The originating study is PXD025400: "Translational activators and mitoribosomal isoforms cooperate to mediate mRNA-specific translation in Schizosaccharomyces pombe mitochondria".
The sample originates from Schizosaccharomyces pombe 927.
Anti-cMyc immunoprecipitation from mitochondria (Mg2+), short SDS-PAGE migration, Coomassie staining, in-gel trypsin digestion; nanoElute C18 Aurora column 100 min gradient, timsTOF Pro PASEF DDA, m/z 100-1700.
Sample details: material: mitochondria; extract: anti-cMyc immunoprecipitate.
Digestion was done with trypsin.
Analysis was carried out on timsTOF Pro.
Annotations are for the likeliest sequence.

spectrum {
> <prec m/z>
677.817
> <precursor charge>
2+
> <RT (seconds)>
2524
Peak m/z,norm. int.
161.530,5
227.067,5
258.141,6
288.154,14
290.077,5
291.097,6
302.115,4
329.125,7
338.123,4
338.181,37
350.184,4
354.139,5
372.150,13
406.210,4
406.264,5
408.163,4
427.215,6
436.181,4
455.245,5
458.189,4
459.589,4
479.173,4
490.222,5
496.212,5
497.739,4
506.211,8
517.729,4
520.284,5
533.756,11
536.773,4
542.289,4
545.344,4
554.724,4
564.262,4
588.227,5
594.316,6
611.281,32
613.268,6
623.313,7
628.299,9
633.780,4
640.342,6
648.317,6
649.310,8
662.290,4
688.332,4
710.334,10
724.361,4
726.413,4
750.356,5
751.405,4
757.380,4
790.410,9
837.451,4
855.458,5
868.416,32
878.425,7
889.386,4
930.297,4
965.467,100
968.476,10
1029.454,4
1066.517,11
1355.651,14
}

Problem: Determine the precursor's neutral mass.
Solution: Applying (m/z − 1.00728) × 2 yields 1353.619 Da.

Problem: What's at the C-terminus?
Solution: R = arginine.

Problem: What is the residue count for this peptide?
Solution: Residues: 13.

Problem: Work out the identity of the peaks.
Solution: 338.18 y2; 611.28 y5; 724.36 y6; 868.42 y8; 965.47 y9; 1066.52 y10; 533.76 y10++; 436.18 y3-NH3; 372.15 b4-H2O; 288.15 SIS internal

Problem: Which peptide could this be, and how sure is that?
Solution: SNSTPGSISADYR
Probability correct: 99%

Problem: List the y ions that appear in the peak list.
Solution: y2, y5, y6, y8, y9 and y10.

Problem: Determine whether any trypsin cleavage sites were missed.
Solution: No, none.